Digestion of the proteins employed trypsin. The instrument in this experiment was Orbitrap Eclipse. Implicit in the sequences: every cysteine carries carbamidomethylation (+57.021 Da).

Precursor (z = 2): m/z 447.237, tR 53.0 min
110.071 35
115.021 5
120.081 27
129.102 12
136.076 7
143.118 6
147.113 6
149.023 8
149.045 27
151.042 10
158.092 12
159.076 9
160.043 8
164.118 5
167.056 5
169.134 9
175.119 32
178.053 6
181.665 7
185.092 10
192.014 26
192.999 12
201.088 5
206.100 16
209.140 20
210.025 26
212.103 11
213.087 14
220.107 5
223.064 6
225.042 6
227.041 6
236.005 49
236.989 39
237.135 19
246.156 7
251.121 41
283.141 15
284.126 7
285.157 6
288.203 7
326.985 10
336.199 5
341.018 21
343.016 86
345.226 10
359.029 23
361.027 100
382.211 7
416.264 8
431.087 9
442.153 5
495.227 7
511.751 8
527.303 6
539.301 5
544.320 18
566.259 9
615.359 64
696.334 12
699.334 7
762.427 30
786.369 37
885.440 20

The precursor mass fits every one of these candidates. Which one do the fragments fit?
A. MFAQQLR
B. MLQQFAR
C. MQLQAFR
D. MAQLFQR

A, namely MFAQQLR. b and y ions matched: 6 for A, 3 for B, 2 for C and 2 for D.

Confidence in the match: secure, 99%
Peak annotations: 175.119: y(1), 288.203: y(2), 416.264: y(3), 544.320: y(4), 615.359: y(5), 762.427: y(6), 158.092: y(1)-NH3, 251.121: a(2), 120.081: immonium F